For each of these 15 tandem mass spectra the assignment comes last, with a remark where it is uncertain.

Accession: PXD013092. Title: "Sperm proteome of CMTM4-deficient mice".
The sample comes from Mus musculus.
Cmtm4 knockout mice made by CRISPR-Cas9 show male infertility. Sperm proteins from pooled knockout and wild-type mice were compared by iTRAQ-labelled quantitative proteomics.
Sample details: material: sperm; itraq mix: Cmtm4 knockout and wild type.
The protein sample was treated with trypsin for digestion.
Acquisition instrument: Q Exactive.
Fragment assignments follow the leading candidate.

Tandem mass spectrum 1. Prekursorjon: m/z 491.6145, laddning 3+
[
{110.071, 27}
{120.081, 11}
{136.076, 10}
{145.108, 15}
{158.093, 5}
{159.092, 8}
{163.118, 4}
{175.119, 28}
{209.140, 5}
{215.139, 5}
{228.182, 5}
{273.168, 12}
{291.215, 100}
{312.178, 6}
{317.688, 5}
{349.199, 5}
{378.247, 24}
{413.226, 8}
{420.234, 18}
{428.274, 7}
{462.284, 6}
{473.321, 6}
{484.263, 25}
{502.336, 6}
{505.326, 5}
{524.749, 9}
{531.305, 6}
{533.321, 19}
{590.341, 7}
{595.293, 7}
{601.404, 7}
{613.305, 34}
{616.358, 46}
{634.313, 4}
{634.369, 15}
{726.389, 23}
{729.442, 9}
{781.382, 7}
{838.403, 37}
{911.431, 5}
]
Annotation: 175.119 is y1; 312.178 is y2; 413.226 is y3; 484.263 is y4; 613.305 is y5; 726.389 is y6; 273.168 is b1; 420.234 is b2; 533.321 is b3; 634.369 is b4; 158.093 is y1-NH3; 595.293 is y5-H2O; 616.358 is b4-H2O; 729.442 is b5-H2O; 505.326 is a3; 215.139 is int(IT); 110.071 is Imm-H; 120.081 is Imm-F; 145.108 is cleaved tag
Proposed peptide: (itraq4)-QFITILEATHR [99%]

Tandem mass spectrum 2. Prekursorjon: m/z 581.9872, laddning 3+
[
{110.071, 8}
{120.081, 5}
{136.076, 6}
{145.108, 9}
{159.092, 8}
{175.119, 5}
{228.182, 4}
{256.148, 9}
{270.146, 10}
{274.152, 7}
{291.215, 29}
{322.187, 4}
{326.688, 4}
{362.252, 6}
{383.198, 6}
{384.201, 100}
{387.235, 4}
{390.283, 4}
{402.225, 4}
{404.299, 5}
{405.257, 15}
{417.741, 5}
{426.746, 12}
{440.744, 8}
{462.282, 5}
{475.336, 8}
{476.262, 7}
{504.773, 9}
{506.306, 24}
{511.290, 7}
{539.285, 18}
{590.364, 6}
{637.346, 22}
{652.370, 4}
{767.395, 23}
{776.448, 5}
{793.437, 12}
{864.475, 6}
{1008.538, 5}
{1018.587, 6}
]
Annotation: 291.215 is y1; 405.257 is y2; 506.306 is y3; 637.346 is y4; 793.437 is y6; 864.475 is y7; 402.225 is b2; 539.285 is b3; 270.146 is b3++; 652.370 is b4; 326.688 is b4++; 767.395 is b5; 384.201 is b5++; 440.744 is b6++; 476.262 is b7++; 1008.538 is b8; 504.773 is b8++; 511.290 is a3; 322.187 is int(AHL); 110.071 is Imm-H; 159.092 is Imm-W; 145.108 is cleaved tag
Proposed peptide: (itraq4)-WAHLDIAGVMTNK(itraq4) [99%]

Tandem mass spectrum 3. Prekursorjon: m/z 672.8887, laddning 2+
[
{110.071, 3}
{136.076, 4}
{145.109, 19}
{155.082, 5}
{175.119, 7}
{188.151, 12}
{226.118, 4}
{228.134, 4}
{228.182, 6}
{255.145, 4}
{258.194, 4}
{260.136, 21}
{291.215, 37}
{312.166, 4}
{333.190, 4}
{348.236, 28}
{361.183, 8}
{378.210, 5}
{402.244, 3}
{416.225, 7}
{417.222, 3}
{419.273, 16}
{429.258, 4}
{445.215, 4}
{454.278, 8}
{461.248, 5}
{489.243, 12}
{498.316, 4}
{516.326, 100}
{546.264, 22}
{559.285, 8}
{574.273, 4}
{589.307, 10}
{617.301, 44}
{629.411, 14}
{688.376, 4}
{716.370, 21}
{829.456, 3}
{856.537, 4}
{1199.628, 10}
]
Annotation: 291.215 is y1; 348.236 is y2; 419.273 is y3; 516.326 is y4; 629.411 is y5; 856.537 is y8; 260.136 is b1; 361.183 is b2; 489.243 is b3; 546.264 is b4; 617.301 is b5; 716.370 is b6; 829.456 is b7; 402.244 is y3-NH3; 498.316 is y4-H2O; 333.190 is a2; 461.248 is a3; 589.307 is a5; 688.376 is a6; 226.118 is int(PAG); 228.134 is int(GAV); 145.109 is cleaved tag
Proposed peptide: (itraq4)-DTQGAVIPAGK(itraq4) [99%]

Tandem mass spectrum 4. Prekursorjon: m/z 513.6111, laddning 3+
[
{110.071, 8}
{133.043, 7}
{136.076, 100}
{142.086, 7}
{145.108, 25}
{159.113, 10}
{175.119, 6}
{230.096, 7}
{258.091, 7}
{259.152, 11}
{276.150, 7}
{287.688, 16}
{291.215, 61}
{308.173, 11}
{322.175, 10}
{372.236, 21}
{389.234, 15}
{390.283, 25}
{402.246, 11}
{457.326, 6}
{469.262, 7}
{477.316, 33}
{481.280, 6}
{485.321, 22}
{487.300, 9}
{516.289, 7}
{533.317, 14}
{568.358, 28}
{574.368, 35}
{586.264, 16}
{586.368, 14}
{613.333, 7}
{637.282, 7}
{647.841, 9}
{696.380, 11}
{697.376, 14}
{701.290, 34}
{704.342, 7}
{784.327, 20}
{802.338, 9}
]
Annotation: 291.215 is y1; 533.317 is y3; 696.380 is y4; 259.152 is b1; 372.236 is b2; 485.321 is b3; 586.368 is b4; 402.246 is y2-NH3; 516.289 is y3-NH3; 568.358 is b4-H2O; 457.326 is a3; 230.096 is int(PC(cam)-CO); 258.091 is int(PC(cam)); 133.043 is Imm-C(cam); 136.076 is Imm-Y; 145.108 is cleaved tag
Proposed peptide: (itraq4)-NLLTPC(cam)YNQK(itraq4) [99%]

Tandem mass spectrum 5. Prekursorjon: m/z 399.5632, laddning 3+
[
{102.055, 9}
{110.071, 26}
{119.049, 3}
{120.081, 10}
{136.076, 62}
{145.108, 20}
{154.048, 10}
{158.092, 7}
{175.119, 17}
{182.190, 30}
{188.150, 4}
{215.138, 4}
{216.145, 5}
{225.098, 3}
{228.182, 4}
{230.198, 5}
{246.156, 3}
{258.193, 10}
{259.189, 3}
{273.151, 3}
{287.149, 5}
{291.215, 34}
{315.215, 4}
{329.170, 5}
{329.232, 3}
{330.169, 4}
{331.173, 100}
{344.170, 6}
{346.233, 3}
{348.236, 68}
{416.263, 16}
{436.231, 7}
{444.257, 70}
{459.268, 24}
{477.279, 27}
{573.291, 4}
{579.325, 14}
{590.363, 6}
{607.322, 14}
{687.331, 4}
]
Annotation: 291.215 is y1; 348.236 is y2; 477.279 is y3; 590.363 is y4; 216.145 is b1; 331.173 is b2; 444.257 is b3; 607.322 is b4; 459.268 is y3-H2O; 188.150 is a1; 416.263 is a3; 579.325 is a4; 102.055 is Imm-E; 136.076 is Imm-Y; 145.108 is cleaved tag
Proposed peptide: (itraq4)-ADLYLEGK(itraq4) [99%]

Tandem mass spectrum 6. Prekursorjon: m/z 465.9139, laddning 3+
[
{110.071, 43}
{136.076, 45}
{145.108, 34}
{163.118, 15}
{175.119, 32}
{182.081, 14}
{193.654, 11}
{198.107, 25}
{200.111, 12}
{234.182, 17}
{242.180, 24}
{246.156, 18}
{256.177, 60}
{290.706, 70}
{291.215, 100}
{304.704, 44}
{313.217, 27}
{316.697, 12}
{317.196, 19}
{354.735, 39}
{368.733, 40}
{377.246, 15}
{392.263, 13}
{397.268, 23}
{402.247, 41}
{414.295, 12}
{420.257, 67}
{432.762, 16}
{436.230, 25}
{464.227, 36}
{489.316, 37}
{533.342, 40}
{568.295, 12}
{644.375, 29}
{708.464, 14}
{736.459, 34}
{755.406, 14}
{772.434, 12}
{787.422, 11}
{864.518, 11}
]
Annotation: 291.215 is y1; 110.071 is Imm-H; 145.108 is cleaved tag
Proposed peptide: (itraq4)-FC(cam)VTHSASAK(itraq4) [60%]

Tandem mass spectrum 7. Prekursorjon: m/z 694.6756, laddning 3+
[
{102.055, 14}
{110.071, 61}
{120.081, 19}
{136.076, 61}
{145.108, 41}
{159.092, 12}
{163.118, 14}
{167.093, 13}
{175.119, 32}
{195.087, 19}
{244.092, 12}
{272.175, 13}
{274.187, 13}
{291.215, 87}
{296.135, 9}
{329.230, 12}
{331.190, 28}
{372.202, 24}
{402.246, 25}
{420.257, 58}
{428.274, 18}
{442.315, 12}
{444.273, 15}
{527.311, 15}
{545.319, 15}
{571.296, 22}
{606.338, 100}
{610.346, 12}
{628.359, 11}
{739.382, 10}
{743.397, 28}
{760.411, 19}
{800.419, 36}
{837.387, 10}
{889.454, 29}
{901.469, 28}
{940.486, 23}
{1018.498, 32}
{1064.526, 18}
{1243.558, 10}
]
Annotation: 291.215 is y1; 420.257 is y2; 606.338 is y3; 743.397 is y4; 372.202 is y4++; 800.419 is y5; 901.469 is y6; 1064.526 is y7; 331.190 is b1; 444.273 is b2; 545.319 is b3; 760.411 is b5; 889.454 is b6; 1018.498 is b7; 274.187 is y1-NH3; 402.246 is y2-H2O; 527.311 is b3-H2O; 628.359 is b4-H2O; 167.093 is int(GH-CO); 195.087 is int(GH); 244.092 is int(NE); 296.135 is int(TGH); 102.055 is Imm-E; 110.071 is Imm-H; 136.076 is Imm-Y; 159.092 is Imm-W; 145.108 is cleaved tag
Proposed peptide: (itraq4)-WLTTNEEYTGHWEK(itraq4) [99%]

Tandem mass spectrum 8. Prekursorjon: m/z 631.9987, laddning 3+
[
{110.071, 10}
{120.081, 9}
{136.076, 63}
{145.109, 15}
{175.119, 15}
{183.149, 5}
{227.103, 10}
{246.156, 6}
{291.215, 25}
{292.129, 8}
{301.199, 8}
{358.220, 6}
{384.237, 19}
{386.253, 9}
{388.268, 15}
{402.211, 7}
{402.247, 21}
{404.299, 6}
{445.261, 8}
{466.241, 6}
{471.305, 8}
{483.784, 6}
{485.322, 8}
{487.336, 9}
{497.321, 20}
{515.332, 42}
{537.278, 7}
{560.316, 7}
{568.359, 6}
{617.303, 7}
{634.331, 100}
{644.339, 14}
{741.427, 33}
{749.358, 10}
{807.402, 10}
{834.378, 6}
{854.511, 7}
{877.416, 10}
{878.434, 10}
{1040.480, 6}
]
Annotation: 175.119 is y1; 466.241 is y3; 537.278 is y4; 634.331 is y5; 749.358 is y6; 877.416 is y7; 1040.480 is y8; 301.199 is b2; 402.247 is b3; 515.332 is b4; 741.427 is b6; 854.511 is b7; 617.303 is y5-NH3; 384.237 is b3-H2O; 497.321 is b4-H2O; 487.336 is a4; 227.103 is int(PE); 292.129 is int(YQ); 136.076 is Imm-Y; 145.109 is cleaved tag
Proposed peptide: (itraq4)-GVTLPELYQDPAYQR [99%]

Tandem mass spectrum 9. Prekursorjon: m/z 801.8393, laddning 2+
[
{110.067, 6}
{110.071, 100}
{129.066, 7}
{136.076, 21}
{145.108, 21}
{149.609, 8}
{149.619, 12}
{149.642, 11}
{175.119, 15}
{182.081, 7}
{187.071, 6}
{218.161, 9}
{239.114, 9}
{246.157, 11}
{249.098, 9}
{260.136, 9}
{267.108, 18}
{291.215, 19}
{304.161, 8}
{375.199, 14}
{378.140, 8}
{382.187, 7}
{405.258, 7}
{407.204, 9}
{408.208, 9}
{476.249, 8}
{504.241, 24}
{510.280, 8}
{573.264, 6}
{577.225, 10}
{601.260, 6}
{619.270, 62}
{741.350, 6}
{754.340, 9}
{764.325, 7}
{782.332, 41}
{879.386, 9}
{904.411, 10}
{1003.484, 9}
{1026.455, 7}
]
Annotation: 182.081 is y1; 577.225 is y4; 246.157 is b1; 375.199 is b2; 504.241 is b3; 619.270 is b4; 782.332 is b5; 879.386 is b6; 1026.455 is b7; 601.260 is b4-H2O; 764.325 is b5-H2O; 218.161 is a1; 476.249 is a3; 754.340 is a5; 239.114 is int(HE-CO); 249.098 is int(HE-H2O); 267.108 is int(HE); 382.187 is int(PFH); 110.071 is Imm-H; 136.076 is Imm-Y; 145.108 is cleaved tag
Proposed peptide: (itraq4)-TEEDYPFHEEY [99%]

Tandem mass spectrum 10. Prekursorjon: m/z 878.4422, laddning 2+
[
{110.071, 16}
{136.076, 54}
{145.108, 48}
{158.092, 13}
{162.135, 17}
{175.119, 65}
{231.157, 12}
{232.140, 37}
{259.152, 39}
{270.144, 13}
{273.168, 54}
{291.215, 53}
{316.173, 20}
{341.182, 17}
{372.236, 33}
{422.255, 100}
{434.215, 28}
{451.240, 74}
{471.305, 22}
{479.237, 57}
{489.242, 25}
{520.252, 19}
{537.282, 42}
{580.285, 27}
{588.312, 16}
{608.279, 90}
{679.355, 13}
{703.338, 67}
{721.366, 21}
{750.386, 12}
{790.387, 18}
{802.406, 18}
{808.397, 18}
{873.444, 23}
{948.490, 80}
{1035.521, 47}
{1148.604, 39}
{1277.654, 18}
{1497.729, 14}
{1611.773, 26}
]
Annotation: 175.119 is y1; 537.282 is y4; 679.355 is y6; 750.386 is y7; 948.490 is y9; 1035.521 is y10; 1148.604 is y11; 1277.654 is y12; 1497.729 is y14; 259.152 is b1; 316.173 is b2; 479.237 is b3; 608.279 is b4; 721.366 is b5; 808.397 is b6; 158.092 is y1-NH3; 520.252 is y4-NH3; 790.387 is b6-H2O; 231.157 is a1; 451.240 is a3; 580.285 is a4; 270.144 is int(PTA); 341.182 is int(PTAA); 136.076 is Imm-Y; 145.108 is cleaved tag
Proposed peptide: (itraq4)-NGYELSPTAAANFTR [99%]

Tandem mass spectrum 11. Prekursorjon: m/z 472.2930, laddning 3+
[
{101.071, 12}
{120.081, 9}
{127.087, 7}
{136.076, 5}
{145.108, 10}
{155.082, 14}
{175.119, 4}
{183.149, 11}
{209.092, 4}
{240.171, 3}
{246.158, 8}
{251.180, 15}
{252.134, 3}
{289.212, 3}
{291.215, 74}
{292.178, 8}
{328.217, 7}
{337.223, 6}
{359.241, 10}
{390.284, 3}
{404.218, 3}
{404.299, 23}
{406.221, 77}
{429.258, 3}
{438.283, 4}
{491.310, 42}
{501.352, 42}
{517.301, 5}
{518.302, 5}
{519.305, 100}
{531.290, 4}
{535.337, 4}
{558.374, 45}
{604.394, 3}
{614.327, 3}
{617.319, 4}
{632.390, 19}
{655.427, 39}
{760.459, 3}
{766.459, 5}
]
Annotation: 291.215 is y1; 404.299 is y2; 501.352 is y3; 251.180 is y3++; 558.374 is y4; 655.427 is y5; 328.217 is y5++; 337.223 is y8+++; 292.178 is b1; 406.221 is b2; 519.305 is b3; 632.390 is b4; 766.459 is y6-NH3; 491.310 is a3; 604.394 is a4; 127.087 is int(PG-CO); 155.082 is int(PG); 252.134 is int(PGP); 101.071 is Imm-Q; 120.081 is Imm-F; 145.108 is cleaved tag
Proposed peptide: (itraq4)-FNIIQPGPIK(itraq4) [99%]

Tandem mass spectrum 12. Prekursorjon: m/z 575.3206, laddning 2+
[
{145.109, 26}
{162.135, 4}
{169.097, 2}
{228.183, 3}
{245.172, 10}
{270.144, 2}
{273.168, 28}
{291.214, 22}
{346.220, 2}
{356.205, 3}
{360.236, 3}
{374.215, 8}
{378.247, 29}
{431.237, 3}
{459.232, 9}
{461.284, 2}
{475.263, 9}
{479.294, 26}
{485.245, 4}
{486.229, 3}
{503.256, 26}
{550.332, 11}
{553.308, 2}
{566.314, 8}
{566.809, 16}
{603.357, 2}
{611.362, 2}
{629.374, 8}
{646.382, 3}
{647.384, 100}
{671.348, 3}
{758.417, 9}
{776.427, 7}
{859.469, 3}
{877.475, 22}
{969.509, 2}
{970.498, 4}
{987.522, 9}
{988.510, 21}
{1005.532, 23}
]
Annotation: 291.214 is y1; 378.247 is y2; 479.294 is y3; 550.332 is y4; 647.384 is y5; 776.427 is y6; 877.475 is y7; 273.168 is b1; 374.215 is b2; 503.256 is b3; 671.348 is b5; 360.236 is y2-H2O; 461.284 is y3-H2O; 629.374 is y5-H2O; 758.417 is y6-H2O; 859.469 is y7-H2O; 356.205 is b2-H2O; 485.245 is b3-H2O; 486.229 is b3-NH3; 245.172 is a1; 346.220 is a2; 475.263 is a3; 566.314 is p-H2O++; 566.809 is p-NH3++; 169.097 is int(PA); 270.144 is int(PAT); 145.109 is cleaved tag
Proposed peptide: (itraq4)-QTEPATSK(itraq4) [99%]

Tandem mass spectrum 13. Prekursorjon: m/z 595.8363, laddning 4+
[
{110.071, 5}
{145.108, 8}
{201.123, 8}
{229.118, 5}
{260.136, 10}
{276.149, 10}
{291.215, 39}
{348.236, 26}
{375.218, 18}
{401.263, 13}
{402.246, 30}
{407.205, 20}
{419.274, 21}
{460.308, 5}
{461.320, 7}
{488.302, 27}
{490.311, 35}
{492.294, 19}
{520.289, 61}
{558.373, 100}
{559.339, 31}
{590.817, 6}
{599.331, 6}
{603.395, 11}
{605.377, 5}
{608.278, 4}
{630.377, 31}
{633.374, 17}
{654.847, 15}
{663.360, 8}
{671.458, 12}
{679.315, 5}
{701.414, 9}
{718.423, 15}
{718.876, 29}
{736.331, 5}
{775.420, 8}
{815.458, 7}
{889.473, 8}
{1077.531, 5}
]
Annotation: 291.215 is y1; 419.274 is y2; 490.311 is y3; 603.395 is y4; 718.423 is y5; 276.149 is b1; 375.218 is b2; 488.302 is b3; 559.339 is b4; 630.377 is b5; 701.414 is b6; 815.458 is b8; 590.817 is b11++; 654.847 is b12++; 718.876 is b13++; 775.420 is b14++; 889.473 is b16++; 401.263 is y2-H2O; 402.246 is y2-NH3; 460.308 is a3; 201.123 is int(VE-CO); 229.118 is int(VE); 110.071 is Imm-H; 145.108 is cleaved tag
Proposed peptide: (itraq4)-MVLAAAGGVEHQQLLDLAQK(itraq4) [99%]

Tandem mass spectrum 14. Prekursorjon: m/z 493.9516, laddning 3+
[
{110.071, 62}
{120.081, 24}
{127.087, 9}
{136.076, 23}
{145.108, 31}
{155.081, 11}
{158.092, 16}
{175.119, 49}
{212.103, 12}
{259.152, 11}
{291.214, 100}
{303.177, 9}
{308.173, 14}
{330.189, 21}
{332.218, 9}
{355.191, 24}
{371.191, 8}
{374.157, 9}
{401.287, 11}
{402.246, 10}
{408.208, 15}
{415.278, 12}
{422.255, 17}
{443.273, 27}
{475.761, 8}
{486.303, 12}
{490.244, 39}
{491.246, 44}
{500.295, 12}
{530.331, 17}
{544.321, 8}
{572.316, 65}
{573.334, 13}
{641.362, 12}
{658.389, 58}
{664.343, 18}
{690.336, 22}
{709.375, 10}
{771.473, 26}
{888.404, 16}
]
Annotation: 175.119 is y1; 401.287 is y3; 530.331 is y4; 658.389 is y5; 771.473 is y6; 259.152 is b1; 330.189 is b2; 443.273 is b3; 572.316 is b4; 709.375 is b5; 355.191 is b5++; 475.761 is b7++; 158.092 is y1-NH3; 641.362 is y5-NH3; 415.278 is a3; 544.321 is a4; 371.191 is int(IQE); 110.071 is Imm-H; 145.108 is cleaved tag
Proposed peptide: (itraq4)-NAIEHIQEIIR [99%]

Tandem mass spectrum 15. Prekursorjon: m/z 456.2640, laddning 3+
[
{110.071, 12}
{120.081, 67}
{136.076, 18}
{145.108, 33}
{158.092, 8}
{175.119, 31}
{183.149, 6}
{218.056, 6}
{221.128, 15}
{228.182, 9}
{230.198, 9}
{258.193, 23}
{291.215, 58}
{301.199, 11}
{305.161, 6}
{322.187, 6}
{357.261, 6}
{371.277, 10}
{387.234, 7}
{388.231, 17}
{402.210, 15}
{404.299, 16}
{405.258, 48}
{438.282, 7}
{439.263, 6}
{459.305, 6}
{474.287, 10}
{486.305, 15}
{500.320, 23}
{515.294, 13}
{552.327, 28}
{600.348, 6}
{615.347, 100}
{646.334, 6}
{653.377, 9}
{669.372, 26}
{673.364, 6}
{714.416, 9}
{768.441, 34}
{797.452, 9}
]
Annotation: 291.215 is y1; 405.258 is y2; 552.327 is y3; 653.377 is y4; 258.193 is b1; 371.277 is b2; 500.320 is b3; 615.347 is b4; 714.416 is b5; 388.231 is y2-NH3; 797.452 is b6-H2O; 230.198 is a1; 120.081 is Imm-F; 145.108 is cleaved tag
Proposed peptide: (itraq4)-LLEDVTFNK(itraq4) [99%]